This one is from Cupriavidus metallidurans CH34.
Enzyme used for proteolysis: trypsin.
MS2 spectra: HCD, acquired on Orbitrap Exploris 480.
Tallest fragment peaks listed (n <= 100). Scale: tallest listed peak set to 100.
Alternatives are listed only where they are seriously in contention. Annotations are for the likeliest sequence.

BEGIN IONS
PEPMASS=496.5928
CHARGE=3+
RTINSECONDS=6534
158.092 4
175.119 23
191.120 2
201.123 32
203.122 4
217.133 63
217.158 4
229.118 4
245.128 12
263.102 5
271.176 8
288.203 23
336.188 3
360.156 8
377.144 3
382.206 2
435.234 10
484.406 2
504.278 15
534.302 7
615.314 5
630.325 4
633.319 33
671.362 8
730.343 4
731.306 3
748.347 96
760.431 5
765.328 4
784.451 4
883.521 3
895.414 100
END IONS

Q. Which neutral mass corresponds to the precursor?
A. 1486.757 Da, found by subtracting 1.00728 from the m/z and multiplying the difference by 3.

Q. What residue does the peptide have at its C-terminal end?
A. Arginine (R)

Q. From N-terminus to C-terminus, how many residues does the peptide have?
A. Residue count: 13.

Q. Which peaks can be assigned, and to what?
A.
* 175.119 = y1
* 435.234 = y3
* 534.302 = y4
* 671.362 = y5
* 336.188 = y5^2
* 784.451 = y6
* 883.521 = y7
* 630.325 = y11^2
* 229.118 = b2
* 158.092 = y1-NH3
* 201.123 = a2
* 377.144 = internal GGFD

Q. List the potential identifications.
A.
#1 DLGGFDVLHVPYR (0.99)

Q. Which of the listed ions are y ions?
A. y1, y3, y4, y5, y6, y7 and y11.

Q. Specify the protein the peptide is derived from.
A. Extra-cytoplasmic solute receptor protein (bug, Q1LMJ2), residues 181 to 193.

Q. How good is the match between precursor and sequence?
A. Taking 496.5929 as the calculated m/z, the error equals -0.2 ppm.

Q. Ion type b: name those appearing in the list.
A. b2.